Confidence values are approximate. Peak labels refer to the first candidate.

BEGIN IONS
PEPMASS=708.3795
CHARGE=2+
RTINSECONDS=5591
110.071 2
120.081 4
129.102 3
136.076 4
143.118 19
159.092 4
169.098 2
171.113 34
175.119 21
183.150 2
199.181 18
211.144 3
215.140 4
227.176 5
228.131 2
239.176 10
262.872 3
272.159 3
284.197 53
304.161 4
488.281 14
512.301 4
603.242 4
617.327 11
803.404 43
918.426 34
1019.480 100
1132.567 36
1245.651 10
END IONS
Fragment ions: 175.12 y1+ +R, 304.16 y2+ +E, 488.28 y4+ +AL, 617.33 y5+ +E, 803.40 y6+ +W, 918.43 y7+ +D, 1019.48 y8+ +T, 1132.57 y9+ +I, 1245.65 y10+ +L, 171.11 b2+ +GL, 284.20 b3+ +L, 143.12 a2+, 199.18 int. LL-CO, 215.14 int. IT, 227.18 int. LL, 159.09 imm(W)
Hits:
- GLLITDWEALER, 99%
Modifications: none
Calculated monoisotopic mass: 1414.7456 Da
Error: -0.8 ppm
Cleavages seen: 9 of 11
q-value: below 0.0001
Protein: Uncharacterized protein (LOC101260057, A0A3Q7H1P7)

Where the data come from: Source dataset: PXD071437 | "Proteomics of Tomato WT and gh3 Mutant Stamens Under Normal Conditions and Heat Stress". The sample derives from Solanum lycopersicum. Sample conditions: strain: Micro-Tom; material: stamens from 10 mm floral buds. Digestion was done with trypsin. Data were collected on Q Exactive.